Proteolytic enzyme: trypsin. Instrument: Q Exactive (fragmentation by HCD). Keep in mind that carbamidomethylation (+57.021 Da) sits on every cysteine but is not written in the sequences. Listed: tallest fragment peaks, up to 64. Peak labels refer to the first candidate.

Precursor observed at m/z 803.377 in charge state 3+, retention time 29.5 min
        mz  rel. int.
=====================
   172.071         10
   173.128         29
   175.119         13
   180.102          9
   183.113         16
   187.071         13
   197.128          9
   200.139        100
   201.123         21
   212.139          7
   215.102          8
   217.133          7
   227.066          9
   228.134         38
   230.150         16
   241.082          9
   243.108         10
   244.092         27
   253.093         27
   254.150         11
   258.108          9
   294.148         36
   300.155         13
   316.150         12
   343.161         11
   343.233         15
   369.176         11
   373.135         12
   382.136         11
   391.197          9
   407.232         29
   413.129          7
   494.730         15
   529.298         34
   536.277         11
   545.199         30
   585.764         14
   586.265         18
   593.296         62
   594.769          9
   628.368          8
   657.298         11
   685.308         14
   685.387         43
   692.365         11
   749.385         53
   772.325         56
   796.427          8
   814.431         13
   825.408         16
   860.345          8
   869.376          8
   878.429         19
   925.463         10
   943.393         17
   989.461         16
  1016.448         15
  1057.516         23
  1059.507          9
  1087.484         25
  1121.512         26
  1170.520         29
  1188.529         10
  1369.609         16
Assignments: 294.15 -> y_2; 407.23 -> y_3; 536.28 -> y_4; 593.30 -> y_5; 692.37 -> y_6; 749.39 -> y_7; 878.43 -> y_8; 1121.51 -> y_10; 228.13 -> b_2; 391.20 -> b_3; 657.30 -> b_5; 772.33 -> b_6; 869.38 -> b_7; 1016.45 -> b_8; 1087.48 -> b_9; 1188.53 -> b_10; 594.77 -> b_10(2+); 230.15 -> y_2-CH4SO; 343.23 -> y_3-CH4SO; 529.30 -> y_5-CH4SO; 628.37 -> y_6-CH4SO; 685.39 -> y_7-CH4SO; 814.43 -> y_8-CH4SO; 989.46 -> y_9-NH3; 1057.52 -> y_10-CH4SO; 1170.52 -> b_10-H2O; 585.76 -> b_10-H2O(2+); 200.14 -> a_2; 173.13 -> internal-TV-CO; 183.11 -> internal-TV-H2O; 187.07 -> internal-EG; 201.12 -> internal-TV; 215.10 -> internal-VD; 244.09 -> internal-DQ; 253.09 -> internal-HD; 258.11 -> internal-QE; 300.16 -> internal-GEL; 316.15 -> internal-TVD; 343.16 -> internal-VDQ; 373.14 -> internal-DQE; 382.14 -> internal-EHD; 545.20 -> internal-YEHD; 586.27 -> b_10-H2O(2+) isotope
Best hit: NIYEHDPFATVDQEGVGELM(ox)K
Reliability: 0.99
PTMs: oxidation on M20
Calculated monoisotopic mass: 2407.1002 Da
Share of listed intensity explained: 82%
Cleavages seen: 16 of 20